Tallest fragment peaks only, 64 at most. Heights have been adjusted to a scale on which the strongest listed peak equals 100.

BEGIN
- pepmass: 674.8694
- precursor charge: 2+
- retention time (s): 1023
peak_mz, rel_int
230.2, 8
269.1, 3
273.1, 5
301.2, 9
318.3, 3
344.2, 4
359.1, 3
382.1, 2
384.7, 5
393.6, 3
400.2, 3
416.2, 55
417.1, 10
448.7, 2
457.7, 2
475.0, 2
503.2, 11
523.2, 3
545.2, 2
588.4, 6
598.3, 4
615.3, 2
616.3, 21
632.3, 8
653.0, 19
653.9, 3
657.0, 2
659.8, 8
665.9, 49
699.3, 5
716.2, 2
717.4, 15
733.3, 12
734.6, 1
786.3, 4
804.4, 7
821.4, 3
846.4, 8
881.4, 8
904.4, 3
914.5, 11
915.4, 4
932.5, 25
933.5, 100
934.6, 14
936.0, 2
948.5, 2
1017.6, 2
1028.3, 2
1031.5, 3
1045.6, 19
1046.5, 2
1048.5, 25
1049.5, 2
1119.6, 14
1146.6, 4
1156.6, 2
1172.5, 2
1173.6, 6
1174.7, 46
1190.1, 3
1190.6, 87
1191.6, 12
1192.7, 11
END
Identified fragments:
273.1: a1
301.2: b1
400.2: y3-NH3
416.2: b2
503.2: b3
545.2: y4
588.4: a4
598.3: b4-H2O
615.3: y5-NH3
616.3: b4
632.3: y5
665.9: p-H2O++
699.3: b5-H2O
716.2: y6-NH3
717.4: b5
733.3: y6
786.3: b6-H2O
804.4: b6
846.4: y7
904.4: a7
914.5: b7-H2O
932.5: b7
933.5: y8
934.6: y8 isotope
1017.6: a8
1031.5: y9-NH3
1045.6: b8
1046.5: b8 isotope
1048.5: y9
1049.5: y9 isotope
1146.6: a9
1156.6: b9-H2O
1174.7: b9
Best match: [TMT6plex]-ADSITSQLER
Confidence: almost certain, 99%
Modifications: a TMT 6/10/11-plex tag on the N-terminus | Explained intensity: 67% | Bonds covered: 9 of 9 | Precursor neutral mass: 1347.724 Da | Residues whose order the peaks leave open: none

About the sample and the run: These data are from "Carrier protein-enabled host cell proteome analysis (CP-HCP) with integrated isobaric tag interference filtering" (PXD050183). organism=Escherichia coli. Conditions of this sample: strain: DH5-alpha; material: cell lysate digest; medium: LB broth. Enzyme: trypsin. Instrument = Orbitrap Fusion; fragmentation = CID. Low-resolution MS/MS; allow 0.5 m/z on fragment masses.